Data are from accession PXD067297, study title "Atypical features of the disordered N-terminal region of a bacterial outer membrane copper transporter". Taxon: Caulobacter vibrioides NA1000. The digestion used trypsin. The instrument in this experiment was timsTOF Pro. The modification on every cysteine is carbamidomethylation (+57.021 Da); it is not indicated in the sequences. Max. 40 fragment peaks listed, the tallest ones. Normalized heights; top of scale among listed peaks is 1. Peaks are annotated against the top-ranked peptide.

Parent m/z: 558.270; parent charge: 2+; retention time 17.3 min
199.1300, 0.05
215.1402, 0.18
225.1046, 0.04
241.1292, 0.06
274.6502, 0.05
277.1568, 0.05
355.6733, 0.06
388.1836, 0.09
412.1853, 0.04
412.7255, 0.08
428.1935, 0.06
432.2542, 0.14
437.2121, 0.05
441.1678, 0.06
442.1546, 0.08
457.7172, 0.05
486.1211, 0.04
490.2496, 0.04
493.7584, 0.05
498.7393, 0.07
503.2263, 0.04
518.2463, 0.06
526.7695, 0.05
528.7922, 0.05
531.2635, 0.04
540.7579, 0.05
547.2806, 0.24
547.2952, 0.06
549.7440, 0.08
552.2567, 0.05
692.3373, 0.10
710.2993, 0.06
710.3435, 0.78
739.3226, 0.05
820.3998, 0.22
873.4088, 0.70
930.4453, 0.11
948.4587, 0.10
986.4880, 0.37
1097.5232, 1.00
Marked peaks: y3 at 432.2542; y4 at 547.2806; y5 at 710.3435; y5(2+) at 355.6733; y6 at 873.4088; y6(2+) at 437.2121; y7 at 986.4880; y5-H2O at 692.3373; b3-H2O at 388.1836; a2 at 215.1402
Possible peptides: {"ELYYDKER": "99%"}
Modifications: none; Calculated monoisotopic mass: 1114.5295 Da; Explained intensity: 49%; Protein: NADH-quinone oxidoreductase subunit I (nuoI, Q9A6Y4); Location: 133-140; Taxon: Caulobacter vibrioides; Stretches of unproven order: K6-R8